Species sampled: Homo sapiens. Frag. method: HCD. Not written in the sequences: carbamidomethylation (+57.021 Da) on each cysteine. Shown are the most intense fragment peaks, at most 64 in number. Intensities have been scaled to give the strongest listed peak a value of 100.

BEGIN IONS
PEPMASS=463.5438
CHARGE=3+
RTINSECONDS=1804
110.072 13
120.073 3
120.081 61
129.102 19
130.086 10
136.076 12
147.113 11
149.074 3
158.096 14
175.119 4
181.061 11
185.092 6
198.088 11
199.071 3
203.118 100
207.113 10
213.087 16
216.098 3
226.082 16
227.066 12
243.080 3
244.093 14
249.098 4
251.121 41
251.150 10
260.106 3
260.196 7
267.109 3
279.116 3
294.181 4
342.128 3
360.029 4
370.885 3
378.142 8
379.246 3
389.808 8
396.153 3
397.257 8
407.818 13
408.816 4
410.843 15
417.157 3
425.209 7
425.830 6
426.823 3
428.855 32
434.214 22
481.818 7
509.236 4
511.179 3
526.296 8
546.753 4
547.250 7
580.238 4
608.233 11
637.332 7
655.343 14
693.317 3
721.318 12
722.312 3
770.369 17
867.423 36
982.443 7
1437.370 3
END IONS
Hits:
1) FMQDPDEEHLK (confidence 99%)
Modified residues: none
Calculated mass: 1387.6078 Da
Error: +1.3 ppm
Share of listed intensity explained: 48%
Protein's organism: Homo sapiens
Neutral mass: 1387.610 Da
Order not shown by the fragments: F1-M2
Peak labels: 120.081 = immonium F; 251.121 = a2; 867.423 = y7; 434.214 = y7^2+; 129.102 = y1-H2O; 770.369 = y6; 655.343 = y5; 110.072 = immonium H; 721.318 = internal PDEEHL; 147.113 = y1; 608.233 = internal PDEEH; 130.086 = y1-NH3; 397.257 = y3; 378.142 = internal EEH-H2O; 526.296 = y4; 547.250 = y9-NH3^2+; 425.209 = y7-H2O^2+; 260.196 = y2; 982.443 = y8; 637.332 = y5-H2O; 509.236 = internal EEHL; 546.753 = y9-H2O^2+; 279.116 = b2; 342.128 = internal PDE; 396.153 = internal EEH; 511.179 = internal DEEH; 379.246 = y3-H2O